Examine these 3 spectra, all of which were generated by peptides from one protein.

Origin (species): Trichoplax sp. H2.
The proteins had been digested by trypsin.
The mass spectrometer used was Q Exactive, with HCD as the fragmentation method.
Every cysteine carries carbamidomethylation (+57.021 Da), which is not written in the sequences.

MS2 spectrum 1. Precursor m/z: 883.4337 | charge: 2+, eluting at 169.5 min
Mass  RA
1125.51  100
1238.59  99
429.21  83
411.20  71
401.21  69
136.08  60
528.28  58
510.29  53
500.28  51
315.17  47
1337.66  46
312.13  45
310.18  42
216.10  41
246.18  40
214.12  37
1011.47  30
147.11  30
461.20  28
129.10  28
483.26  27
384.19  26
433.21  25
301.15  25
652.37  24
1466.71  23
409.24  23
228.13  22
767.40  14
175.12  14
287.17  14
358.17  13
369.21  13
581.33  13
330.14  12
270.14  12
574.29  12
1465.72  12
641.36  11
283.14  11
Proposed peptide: GGVSGAVINEDDAATYVK
Reliability: 99%
Peak labels: 129.10 -> y1-H2O | 136.08 -> immonium Y | 147.11 -> y1 | 214.12 -> b3 | 216.10 -> internal SGA | 228.13 -> internal IN | 246.18 -> y2 | 283.14 -> b4-H2O | 301.15 -> b4 | 315.17 -> internal VSGA | 358.17 -> b5 | 401.21 -> a6 | 409.24 -> y3 | 411.20 -> b6-H2O | 429.21 -> b6 | 500.28 -> a7 | 510.29 -> y4 | 528.28 -> b7 | 581.33 -> y5 | 641.36 -> b8 | 652.37 -> y6 | 767.40 -> y7 | 1011.47 -> y9 | 1125.51 -> y10 | 1238.59 -> y11 | 1337.66 -> y12 | 1465.72 -> y14

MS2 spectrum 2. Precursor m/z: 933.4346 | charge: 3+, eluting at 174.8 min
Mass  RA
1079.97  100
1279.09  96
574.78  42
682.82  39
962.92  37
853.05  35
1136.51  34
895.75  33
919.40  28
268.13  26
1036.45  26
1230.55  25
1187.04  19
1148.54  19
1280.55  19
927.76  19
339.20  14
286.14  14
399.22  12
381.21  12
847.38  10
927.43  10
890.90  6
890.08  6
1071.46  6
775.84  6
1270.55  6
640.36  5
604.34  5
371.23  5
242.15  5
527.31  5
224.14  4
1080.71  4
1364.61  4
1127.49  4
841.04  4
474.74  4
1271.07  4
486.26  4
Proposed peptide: [Acetyl]-AKPSTISFSGTEADTDAESLRQCER
Reliability: 99%
Peak labels: 224.14 -> b2-H2O | 242.15 -> b2 | 268.13 -> internal PST-H2O | 286.14 -> internal PST | 339.20 -> b3 | 399.22 -> internal PSTI | 474.74 -> y7(2+) | 486.26 -> internal PSTIS | 574.78 -> y9(2+) | 640.36 -> b6 | 682.82 -> y11(2+) | 775.84 -> y13(2+) | 853.05 -> y23(3+) | 890.90 -> y15(2+) | 895.75 -> y24(3+) | 919.40 -> y16(2+) | 927.43 -> precursor-H2O(3+) | 927.76 -> precursor-NH3(3+) | 962.92 -> y17(2+) | 1036.45 -> y18(2+) | 1071.46 -> y19-NH3(2+) | 1079.97 -> y19(2+) | 1136.51 -> y20(2+) | 1148.54 -> y9 | 1187.04 -> y21(2+) | 1230.55 -> y22(2+) | 1270.55 -> y23-NH3(2+) | 1279.09 -> y23(2+) | 1364.61 -> y11

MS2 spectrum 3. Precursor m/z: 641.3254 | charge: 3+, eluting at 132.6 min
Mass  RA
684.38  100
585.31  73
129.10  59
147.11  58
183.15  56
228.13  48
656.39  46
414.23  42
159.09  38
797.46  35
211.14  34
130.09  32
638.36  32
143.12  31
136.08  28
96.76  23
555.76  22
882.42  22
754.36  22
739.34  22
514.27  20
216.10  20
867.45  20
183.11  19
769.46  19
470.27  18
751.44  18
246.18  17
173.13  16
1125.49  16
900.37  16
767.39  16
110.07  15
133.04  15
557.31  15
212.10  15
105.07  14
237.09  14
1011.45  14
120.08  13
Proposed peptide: RGGVSGAVINEDDAATYVK
Reliability: 99%
Peak labels: 129.10 -> y1-H2O | 130.09 -> y1-NH3 | 136.08 -> immonium Y | 147.11 -> y1 | 216.10 -> internal SGA | 228.13 -> internal GAV | 246.18 -> y2 | 514.27 -> b6 | 557.31 -> a7 | 585.31 -> b7 | 656.39 -> a8 | 684.38 -> b8 | 767.39 -> y7 | 769.46 -> a9 | 797.46 -> b9 | 882.42 -> y8 | 1011.45 -> y9 | 1125.49 -> y10

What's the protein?
cAMP-dependent protein kinase regulatory subunit (TRIADDRAFT_37279, B3RMG4, Trichoplax adhaerens).

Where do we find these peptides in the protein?
AKPSTISFSGTEADTDAESLRQCER (2-26), RGGVSGAVINEDDAATYVK (98-116), GGVSGAVINEDDAATYVK (99-116).

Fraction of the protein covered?
That is 44 of 382 residues, so 12%.